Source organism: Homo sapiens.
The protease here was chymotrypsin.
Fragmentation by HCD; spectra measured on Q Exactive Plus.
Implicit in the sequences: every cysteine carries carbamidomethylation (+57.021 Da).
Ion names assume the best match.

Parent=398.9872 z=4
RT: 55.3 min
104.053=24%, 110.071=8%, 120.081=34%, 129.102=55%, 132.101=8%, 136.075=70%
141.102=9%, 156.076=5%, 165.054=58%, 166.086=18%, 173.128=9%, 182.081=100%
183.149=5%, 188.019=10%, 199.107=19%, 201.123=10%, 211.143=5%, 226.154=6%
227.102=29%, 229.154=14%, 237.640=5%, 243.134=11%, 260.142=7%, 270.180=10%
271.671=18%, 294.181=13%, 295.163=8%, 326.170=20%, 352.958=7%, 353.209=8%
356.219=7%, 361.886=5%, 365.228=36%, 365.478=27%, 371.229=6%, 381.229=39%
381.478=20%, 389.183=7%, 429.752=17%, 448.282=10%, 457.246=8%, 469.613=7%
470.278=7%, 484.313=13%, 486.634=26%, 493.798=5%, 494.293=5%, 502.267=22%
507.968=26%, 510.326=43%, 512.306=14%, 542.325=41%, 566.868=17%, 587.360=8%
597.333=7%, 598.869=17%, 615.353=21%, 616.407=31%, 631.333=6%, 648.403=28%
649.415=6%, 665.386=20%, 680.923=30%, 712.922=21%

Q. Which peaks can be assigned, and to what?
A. 132.101 (y1 +L) | 381.229 (y6^2) | 429.752 (y7^2 +P) | 493.798 (y8^2 +K) | 542.325 (y9^2 +P) | 361.886 (y9^3) | 598.869 (y10^2 +L) | 648.403 (y11^2 +V) | 712.922 (y12^2 +E) | 507.968 (y13^3 +P) | 510.326 (y9-CH4SO^2) | 566.868 (y10-CH4SO^2) | 680.923 (y12-CH4SO^2) | 141.102 (a2) | 104.053 (imm. M)

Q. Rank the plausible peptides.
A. APEVLPKPRM[Oxidation]RGLL
ID confidence: confident
Not ruled out: none found

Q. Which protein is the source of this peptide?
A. Cytochrome c oxidase subunit 6C (COX6C, P09669), residues 2 to 15.

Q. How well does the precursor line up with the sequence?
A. m/z calculated: 398.9881. Resulting error: -2.2 ppm.

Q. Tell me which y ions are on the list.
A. y1, y6, y7, y8, y9, y10, y11, y12 and y13.

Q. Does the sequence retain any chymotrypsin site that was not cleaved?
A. Missed sites: 1, after L13.